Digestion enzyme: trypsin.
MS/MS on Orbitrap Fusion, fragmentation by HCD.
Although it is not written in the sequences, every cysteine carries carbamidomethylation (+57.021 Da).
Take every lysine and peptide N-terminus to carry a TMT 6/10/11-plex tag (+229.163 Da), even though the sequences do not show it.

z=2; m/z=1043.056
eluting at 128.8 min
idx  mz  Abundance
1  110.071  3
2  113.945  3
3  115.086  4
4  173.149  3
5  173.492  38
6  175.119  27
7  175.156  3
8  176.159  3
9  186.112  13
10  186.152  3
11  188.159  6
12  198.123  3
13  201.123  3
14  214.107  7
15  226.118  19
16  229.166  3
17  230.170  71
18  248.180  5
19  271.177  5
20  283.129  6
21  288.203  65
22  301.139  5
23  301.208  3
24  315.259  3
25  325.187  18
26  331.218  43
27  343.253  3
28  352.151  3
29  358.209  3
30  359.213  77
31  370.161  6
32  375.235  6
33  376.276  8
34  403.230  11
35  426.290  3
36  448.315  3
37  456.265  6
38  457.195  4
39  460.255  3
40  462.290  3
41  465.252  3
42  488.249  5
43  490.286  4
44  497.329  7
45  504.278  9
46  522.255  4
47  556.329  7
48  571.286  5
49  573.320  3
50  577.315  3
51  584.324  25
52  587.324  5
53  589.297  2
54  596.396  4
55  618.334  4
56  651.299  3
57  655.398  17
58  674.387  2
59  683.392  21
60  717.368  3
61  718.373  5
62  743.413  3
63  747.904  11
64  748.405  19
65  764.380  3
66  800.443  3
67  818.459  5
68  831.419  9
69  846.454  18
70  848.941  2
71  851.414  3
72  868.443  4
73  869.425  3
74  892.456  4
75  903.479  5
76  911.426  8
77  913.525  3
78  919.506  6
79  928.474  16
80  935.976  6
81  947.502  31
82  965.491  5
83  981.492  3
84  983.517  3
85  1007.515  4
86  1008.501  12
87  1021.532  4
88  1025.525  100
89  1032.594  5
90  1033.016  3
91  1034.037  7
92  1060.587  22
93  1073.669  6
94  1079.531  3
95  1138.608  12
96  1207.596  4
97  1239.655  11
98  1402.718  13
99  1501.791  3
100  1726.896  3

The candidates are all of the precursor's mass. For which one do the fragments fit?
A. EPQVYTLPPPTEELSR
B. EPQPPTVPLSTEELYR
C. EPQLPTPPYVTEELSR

A. Matched b and y fragment ions: 18 for A, 6 for B and 8 for C.

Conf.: almost certain
Assigned peaks:
y1 175.119
internal PQ-CO 198.123
internal LS 201.123
internal PQ 226.118
whole tag 230.170
internal PQV 325.187
a1 331.218
y3-NH3 358.209
b1 359.213
y3 375.235
b2 456.265
internal PTEE 457.195
internal PQVY 488.249
y4 504.278
internal PPPTE 522.255
a3 556.329
b3 584.324
internal PQVYT 589.297
internal PPPTEE 651.299
a4 655.398
b4 683.392
a5 818.459
y7 831.419
b5 846.454
a6 919.506
y8 928.474
b6 947.502
y9-H2O 1007.515
y9-NH3 1008.501
y9 1025.525
a7 1032.594
b7 1060.587
y10 1138.608
y11 1239.655
y12 1402.718
y13 1501.791
y15 1726.896